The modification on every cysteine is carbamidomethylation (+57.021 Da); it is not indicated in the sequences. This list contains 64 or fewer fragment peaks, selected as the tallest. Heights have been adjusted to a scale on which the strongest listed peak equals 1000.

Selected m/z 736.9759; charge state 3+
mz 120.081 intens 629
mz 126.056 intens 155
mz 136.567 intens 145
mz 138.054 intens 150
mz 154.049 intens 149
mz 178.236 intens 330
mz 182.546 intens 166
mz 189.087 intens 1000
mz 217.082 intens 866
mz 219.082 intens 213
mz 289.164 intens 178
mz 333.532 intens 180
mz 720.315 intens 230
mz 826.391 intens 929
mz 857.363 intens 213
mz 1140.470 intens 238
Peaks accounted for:
ion	m/z
a2	189.087
y7	826.391
b2	217.082
Imm-F	120.081
y15-NH3++	857.363
y2	289.164
Possible sequences:
- SEFDSGMNNCQINQSHANR - tentative
Neutral mass: 2207.906 Da

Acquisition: Organisms in this study: Spodoptera frugiperda and Trichoplusia ni. Recorded for this sample: strain: High Five; material: cells; extract: tryptic peptides, high pH reversed-phase prefractionated; method: MaxQuant Andromeda peak list, HCD FTMS. Proteins were digested with trypsin. Fragments with a clear isotope pattern were recalculated as singly charged ions.